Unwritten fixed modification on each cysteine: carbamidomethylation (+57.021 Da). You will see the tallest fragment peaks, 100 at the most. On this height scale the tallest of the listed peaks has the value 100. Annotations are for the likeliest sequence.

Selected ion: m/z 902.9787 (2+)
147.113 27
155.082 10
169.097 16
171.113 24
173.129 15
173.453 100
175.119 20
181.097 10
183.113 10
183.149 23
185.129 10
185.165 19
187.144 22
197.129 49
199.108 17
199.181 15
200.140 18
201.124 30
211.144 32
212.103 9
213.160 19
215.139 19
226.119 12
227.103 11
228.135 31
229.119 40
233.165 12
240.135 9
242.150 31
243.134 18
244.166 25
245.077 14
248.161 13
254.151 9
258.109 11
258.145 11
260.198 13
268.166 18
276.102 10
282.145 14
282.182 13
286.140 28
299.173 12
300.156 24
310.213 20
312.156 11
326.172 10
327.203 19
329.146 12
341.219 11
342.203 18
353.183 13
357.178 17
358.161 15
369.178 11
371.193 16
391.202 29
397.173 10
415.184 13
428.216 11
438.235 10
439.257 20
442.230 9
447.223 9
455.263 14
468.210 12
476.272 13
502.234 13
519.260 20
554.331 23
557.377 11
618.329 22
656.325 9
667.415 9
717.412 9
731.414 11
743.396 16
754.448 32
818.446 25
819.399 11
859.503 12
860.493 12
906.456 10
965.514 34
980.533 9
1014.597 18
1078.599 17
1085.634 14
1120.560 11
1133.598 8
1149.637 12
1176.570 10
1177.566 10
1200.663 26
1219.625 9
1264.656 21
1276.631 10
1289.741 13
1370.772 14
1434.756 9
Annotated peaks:
| m/z | ion |
|---|---|
| 147.113 | y1 +K |
| 244.166 | y2 +P |
| 391.202 | y3 +M[+15.9949] |
| 519.260 | y4 +Q |
| 618.329 | y5 +V |
| 731.414 | y6 +I |
| 818.446 | y7 +S |
| 965.514 | y8 +F |
| 1078.599 | y9 +L |
| 1149.637 | y10 +A |
| 1264.656 | y11 +D |
| 1434.756 | y13 +GL |
| 242.150 | b3 +AAV |
| 371.193 | b4 +E |
| 428.216 | b5 +G |
| 656.325 | b7 +LD |
| 327.203 | y3-CH4SO |
| 455.263 | y4-CH4SO |
| 502.234 | y4-NH3 |
| 554.331 | y5-CH4SO |
| 667.415 | y6-CH4SO |
| 754.448 | y7-CH4SO |
| 1014.597 | y9-CH4SO |
| 1085.634 | y10-CH4SO |
| 1200.663 | y11-CH4SO |
| 1370.772 | y13-CH4SO |
| 353.183 | b4-H2O |
| 282.145 | AVE-H2O internal |
| 286.140 | VEG internal |
| 300.156 | AVE internal |
| 341.219 | IVQ internal |
| 357.178 | AVEG internal |
| 415.184 | EGLD internal |
| 447.223 | DALF internal |
Peptide call: AAVEGLDALFSIVQM[+15.9949]PK
Conf.: 0.99
Modifications: oxidation on M15
Chemical formula: C81H133N19O25S
Explained intensity: 37%
Species: Fusobacterium nucleatum
Observed mass: 1803.943 Da

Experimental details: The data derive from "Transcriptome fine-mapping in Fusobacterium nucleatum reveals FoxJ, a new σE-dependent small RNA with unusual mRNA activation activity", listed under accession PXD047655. The specimen is from Fusobacterium nucleatum subsp. nucleatum ATCC 23726. Experimental condition: strain: ATCC 23726; material: cells; genome: NZ_CP028109.1. Digestion: trypsin. Fragmentation: HCD; instrument: Orbitrap Fusion.